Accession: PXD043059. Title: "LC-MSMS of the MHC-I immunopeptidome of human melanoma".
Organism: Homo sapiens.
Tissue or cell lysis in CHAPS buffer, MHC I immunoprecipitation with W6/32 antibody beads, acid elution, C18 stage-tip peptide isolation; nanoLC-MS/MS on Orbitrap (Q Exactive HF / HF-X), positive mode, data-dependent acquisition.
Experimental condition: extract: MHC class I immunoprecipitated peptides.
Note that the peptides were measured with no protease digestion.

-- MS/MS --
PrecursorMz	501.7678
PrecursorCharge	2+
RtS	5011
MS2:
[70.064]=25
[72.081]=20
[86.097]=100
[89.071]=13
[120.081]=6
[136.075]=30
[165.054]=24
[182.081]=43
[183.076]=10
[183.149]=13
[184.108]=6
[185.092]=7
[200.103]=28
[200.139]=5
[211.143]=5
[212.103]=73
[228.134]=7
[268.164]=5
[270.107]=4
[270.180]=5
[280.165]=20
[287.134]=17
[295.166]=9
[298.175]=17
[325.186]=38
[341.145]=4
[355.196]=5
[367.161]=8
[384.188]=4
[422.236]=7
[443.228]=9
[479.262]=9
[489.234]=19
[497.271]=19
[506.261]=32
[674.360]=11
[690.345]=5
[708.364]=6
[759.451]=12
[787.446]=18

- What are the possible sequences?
  * AQSPIPNLY 99%

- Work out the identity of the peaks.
  - 70.064: imm P
- 86.097: imm L/I
- 136.075: imm Y
- 182.081: y1
- 183.076: b2-17
- 183.149: internal PI-28
- 184.108: internal PN-28
- 185.092: internal SP
- 200.103: b2
- 200.139: internal NL-28
- 211.143: internal PI
- 212.103: internal PN
- 228.134: internal NL
- 270.107: b3-17
- 280.165: internal SPI-18
- 287.134: b3
- 295.166: y2
- 298.175: internal SPI
- 325.186: internal IPN
- 367.161: b4-17
- 384.188: b4
- 422.236: internal PIPN
- 479.262: b5-18
- 489.234: y4-17
- 497.271: b5
- 506.261: y4
- 708.364: b7

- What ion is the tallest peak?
  The peak at m/z 86.097 belongs to imm L/I, i.e. the immonium ion of leucine or isoleucine.

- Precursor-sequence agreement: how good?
  The mass error is +2.8 ppm, as the calculated m/z is 501.7664.